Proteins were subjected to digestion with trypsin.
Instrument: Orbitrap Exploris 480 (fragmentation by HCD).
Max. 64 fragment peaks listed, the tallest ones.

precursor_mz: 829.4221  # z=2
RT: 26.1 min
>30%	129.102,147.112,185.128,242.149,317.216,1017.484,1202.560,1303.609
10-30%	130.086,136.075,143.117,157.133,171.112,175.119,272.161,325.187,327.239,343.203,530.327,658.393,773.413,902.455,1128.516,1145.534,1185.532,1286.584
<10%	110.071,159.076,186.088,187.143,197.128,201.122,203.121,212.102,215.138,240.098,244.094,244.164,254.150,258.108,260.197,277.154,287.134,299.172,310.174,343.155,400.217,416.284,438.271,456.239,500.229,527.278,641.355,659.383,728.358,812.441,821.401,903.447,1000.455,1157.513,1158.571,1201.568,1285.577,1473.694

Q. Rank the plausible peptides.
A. LAGLTGQN(deam)EDQNVGIK
Probability: 98%

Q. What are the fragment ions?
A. {"y1-H2O": 129.102, "y1-NH3": 130.086, "int GL-CO": 143.117, "y1": 147.112, "a2": 157.133, "int TG": 159.076, "int GL": 171.112, "b2": 185.128, "int GQ": 186.088, "int LT-CO": 187.143, "int LT-H2O": 197.128, "int LT": 215.138, "b3": 242.149, "int QN(deam)": 244.094, "int GLT-H2O": 254.150, "y2": 260.197, "int GLT": 272.161, "int TGQ": 287.134, "y3": 317.216, "int LTGQ": 400.217, "y4": 416.284, "b5-H2O": 438.271, "y5": 530.327, "b7": 641.355, "y6": 658.393, "y14-H2O(2+)": 728.358, "y7": 773.413, "y8": 902.455, "b10": 1000.455, "y9": 1017.484, "b11": 1128.516, "y10": 1145.534, "y11-NH3": 1185.532, "y11": 1202.560, "y12-NH3": 1286.584, "y12": 1303.609}

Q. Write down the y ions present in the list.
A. y1, y2, y3, y4, y5, y6, y7, y8, y9, y10, y11 and y12.

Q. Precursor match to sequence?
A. m/z calculated: 829.4232. Resulting error: -1.3 ppm.

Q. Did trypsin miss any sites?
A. None.